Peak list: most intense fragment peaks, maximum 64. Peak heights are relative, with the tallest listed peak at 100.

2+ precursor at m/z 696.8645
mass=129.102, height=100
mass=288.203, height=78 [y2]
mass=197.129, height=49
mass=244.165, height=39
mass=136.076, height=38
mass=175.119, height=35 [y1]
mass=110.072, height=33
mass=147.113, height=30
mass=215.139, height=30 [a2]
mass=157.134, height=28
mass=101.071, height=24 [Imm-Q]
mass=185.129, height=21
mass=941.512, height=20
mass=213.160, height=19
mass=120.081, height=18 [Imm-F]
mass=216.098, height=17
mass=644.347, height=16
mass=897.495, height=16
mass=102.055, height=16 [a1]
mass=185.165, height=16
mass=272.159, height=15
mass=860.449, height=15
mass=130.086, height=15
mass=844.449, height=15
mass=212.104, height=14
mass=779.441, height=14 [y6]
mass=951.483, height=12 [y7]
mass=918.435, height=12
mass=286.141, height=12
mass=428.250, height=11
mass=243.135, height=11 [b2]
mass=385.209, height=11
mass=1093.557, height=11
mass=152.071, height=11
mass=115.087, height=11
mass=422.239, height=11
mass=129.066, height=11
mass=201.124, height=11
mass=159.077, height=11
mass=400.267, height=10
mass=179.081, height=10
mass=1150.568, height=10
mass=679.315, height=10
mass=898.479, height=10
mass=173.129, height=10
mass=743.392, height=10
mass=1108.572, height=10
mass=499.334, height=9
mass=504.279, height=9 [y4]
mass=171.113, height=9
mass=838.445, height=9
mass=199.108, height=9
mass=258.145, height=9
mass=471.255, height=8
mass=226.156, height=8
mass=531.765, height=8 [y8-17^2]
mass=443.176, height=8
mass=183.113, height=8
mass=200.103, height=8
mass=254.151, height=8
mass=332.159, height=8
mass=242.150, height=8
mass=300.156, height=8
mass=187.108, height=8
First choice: EIAQD(+57.02)FKTDLR (leaning, 70%)
Precursor neutral mass: 1391.714 Da

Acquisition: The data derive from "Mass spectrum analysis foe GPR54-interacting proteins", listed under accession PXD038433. The material is from Mus musculus. Sample details: strain: RAW264.7; material: macrophage cell line whole-cell lysate; time: 20 minutes; extract: anti-Gpr54 immunoprecipitation, on-bead tryptic digest. The proteins had been digested by trypsin. Spectra were acquired by HCD fragmentation; the instrument was Q Exactive.